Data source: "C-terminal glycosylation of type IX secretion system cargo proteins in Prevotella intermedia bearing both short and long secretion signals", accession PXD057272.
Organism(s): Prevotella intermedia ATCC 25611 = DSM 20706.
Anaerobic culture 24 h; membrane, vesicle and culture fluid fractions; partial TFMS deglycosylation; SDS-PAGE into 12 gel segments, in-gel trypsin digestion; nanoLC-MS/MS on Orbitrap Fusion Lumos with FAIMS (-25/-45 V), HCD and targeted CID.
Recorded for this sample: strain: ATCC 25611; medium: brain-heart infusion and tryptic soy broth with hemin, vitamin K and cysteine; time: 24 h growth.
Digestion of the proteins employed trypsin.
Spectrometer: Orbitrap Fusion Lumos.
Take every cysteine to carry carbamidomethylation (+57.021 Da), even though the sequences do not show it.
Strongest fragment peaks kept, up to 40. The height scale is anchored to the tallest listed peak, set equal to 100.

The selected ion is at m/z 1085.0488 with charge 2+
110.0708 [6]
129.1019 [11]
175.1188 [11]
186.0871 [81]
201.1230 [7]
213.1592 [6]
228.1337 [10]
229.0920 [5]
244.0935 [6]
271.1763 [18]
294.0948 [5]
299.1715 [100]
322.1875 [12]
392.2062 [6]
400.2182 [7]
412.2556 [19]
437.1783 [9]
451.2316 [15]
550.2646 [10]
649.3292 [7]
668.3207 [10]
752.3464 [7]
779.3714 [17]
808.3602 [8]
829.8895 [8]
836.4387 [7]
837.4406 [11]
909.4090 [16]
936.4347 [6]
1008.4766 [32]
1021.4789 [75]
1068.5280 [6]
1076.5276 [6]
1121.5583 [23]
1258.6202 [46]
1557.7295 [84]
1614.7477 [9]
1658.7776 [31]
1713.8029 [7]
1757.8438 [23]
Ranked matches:
1. ANIIVTPSDHIVTNQDEFR - 99%
Calculated mass: 2168.0862 Da
Precursor mass error: -1.5 ppm
Explained intensity: 78%
Backbone bonds with an ion: 13 of 18
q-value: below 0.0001
Neutral mass: 2168.083 Da
Annotated peaks: 299.17 is b3 | 1557.73 is y13 | 186.09 is b2 | 1258.62 is y10 | 1008.48 is y8 | 1658.78 is y14 | 1121.56 is y9 | 1757.84 is y15 | 412.26 is b4 | 271.18 is a3 | 779.37 is y13++ | 909.41 is y7 | 451.23 is y3 | 322.19 is y2 | 175.12 is y1 | 550.26 is internal PSDHI | 228.13 is internal NI | 437.18 is internal PSDH | 808.36 is y6 | 829.89 is y14++ | 201.12 is internal VT | 649.33 is internal PSDHIV | 1076.53 is parent-NH3++ | 213.16 is internal IV | 244.09 is internal QD | 110.07 is immonium H